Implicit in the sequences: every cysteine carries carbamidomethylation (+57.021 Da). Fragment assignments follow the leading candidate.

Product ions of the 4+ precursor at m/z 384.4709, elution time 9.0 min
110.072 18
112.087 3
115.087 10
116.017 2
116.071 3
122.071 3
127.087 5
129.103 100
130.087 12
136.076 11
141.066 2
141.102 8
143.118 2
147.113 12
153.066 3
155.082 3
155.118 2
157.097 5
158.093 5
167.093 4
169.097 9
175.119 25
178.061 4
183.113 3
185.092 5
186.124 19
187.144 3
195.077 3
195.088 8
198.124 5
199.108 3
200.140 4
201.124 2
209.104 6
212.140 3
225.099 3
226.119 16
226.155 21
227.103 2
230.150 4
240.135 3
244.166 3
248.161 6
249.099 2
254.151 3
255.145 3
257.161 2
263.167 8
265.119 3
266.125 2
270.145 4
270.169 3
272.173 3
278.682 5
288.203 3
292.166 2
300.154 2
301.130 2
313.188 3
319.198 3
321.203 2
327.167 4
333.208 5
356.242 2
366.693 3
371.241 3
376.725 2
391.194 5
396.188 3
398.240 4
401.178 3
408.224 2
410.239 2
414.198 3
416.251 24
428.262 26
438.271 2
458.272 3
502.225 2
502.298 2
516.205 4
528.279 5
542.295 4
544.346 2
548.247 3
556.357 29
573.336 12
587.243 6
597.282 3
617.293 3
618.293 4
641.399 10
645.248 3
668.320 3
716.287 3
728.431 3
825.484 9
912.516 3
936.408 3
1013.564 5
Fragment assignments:
147.113: y1
248.161: y2
319.198: y3
416.251: y4
544.346: y5
641.399: y6
321.203: y6(2+)
728.431: y7
825.484: y8
912.516: y9
1013.564: y10
169.097: b2
129.103: y1-18
130.087: y1-17
230.150: y2-18
116.071: y2-17(2+)
398.240: y4-18
141.102: a2
Proposed sequence: APKPQTSPSPKPATK (prob. 99%)
Mods: none
Chemical formula: C68H115N19O21
Monoisotopic mass: 1533.8515 Da
Error: +2.0 ppm
Bond coverage: 11 of 14
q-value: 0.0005
Protein match: Adenylyl cyclase-associated protein 1 (Cap1, P40124)
Position in protein: 301-315
Protein's organism: Mus musculus
Termini: one end was not made by the enzyme
Residues the ladder does not order: A1-P2, K3-Q5

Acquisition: The sample comes from Mus musculus. The protease here was trypsin. Run on Q Exactive HF, fragmented with HCD.